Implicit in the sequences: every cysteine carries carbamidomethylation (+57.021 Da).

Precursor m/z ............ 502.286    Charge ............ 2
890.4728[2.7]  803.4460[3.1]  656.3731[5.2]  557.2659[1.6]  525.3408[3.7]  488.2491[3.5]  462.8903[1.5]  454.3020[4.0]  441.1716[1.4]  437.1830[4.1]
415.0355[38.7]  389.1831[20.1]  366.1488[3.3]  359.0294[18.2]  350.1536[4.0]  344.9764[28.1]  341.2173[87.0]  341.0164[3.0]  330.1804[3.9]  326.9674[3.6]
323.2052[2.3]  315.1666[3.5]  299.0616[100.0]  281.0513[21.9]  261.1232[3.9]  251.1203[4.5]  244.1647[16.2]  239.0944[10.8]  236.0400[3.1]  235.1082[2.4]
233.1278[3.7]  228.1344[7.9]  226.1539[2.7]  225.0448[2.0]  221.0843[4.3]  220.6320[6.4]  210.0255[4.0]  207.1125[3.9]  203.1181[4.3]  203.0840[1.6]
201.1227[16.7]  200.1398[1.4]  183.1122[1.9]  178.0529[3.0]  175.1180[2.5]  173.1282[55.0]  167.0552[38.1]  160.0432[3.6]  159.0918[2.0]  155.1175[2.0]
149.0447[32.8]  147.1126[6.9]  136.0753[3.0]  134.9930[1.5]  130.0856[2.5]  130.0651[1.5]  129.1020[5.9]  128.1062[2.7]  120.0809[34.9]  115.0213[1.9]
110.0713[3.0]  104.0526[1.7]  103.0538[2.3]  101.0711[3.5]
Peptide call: LSFMAIPPK
Confidence in the match: 99%
Molecular formula: C48H78N10O11S
Calculated mass: 1002.5572 Da
Bonds covered: 8 of 8
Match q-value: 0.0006
Protein match: Kappa-casein (CSN3, P02668)
Residues: 124-132
Neutral mass: 1002.557 Da
Specificity: one end was not made by the enzyme
Residues whose order the peaks leave open: none
Assignments:
890.4728[2.7](y8+)  803.4460[3.1](y7+)  656.3731[5.2](y6+)  557.2659[1.6](?)  525.3408[3.7](y5+)  488.2491[3.5](?)  462.8903[1.5](?)  454.3020[4.0](y4+)  441.1716[1.4](?)  437.1830[4.1](int. SFMA)
415.0355[38.7](?)  389.1831[20.1](?)  366.1488[3.3](int. SFM)  359.0294[18.2](?)  350.1536[4.0](int. FMA)  344.9764[28.1](?)  341.2173[87.0](y3+)  341.0164[3.0](?)  330.1804[3.9](b3-H2O+)  326.9674[3.6](?)
323.2052[2.3](y3-H2O+)  315.1666[3.5](?)  299.0616[100.0](?)  281.0513[21.9](?)  261.1232[3.9](?)  251.1203[4.5](?)  244.1647[16.2](y2+)  239.0944[10.8](?)  236.0400[3.1](?)  235.1082[2.4](?)
233.1278[3.7](?)  228.1344[7.9](?)  226.1539[2.7](y2-H2O+)  225.0448[2.0](?)  221.0843[4.3](?)  220.6320[6.4](?)  210.0255[4.0](?)  207.1125[3.9](?)  203.1181[4.3](?)  203.0840[1.6](?)
201.1227[16.7](b2+)  200.1398[1.4](?)  183.1122[1.9](b2-H2O+)  178.0529[3.0](?)  175.1180[2.5](?)  173.1282[55.0](a2+)  167.0552[38.1](?)  160.0432[3.6](?)  159.0918[2.0](?)  155.1175[2.0](?)
149.0447[32.8](?)  147.1126[6.9](y1+)  136.0753[3.0](?)  134.9930[1.5](?)  130.0856[2.5](y1-NH3+)  130.0651[1.5](?)  129.1020[5.9](y1-H2O+)  128.1062[2.7](?)  120.0809[34.9](immonium F)  115.0213[1.9](?)
110.0713[3.0](?)  104.0526[1.7](immonium M)  103.0538[2.3](?)  101.0711[3.5](?)

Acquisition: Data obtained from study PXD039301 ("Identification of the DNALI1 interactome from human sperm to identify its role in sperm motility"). The analysed material came from Homo sapiens. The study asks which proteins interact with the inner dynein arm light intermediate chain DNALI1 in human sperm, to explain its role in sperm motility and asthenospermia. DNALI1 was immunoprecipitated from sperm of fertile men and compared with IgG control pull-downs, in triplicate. Recorded for this sample: material: sperm; treatment: anti-DNALI1 immunoprecipitation; extract: immunoprecipitate, in-gel digest. Protease used: trypsin. Acquired on Orbitrap Fusion. Processing: isotope clusters collapsed and converted to charge 1; other peaks left as measured.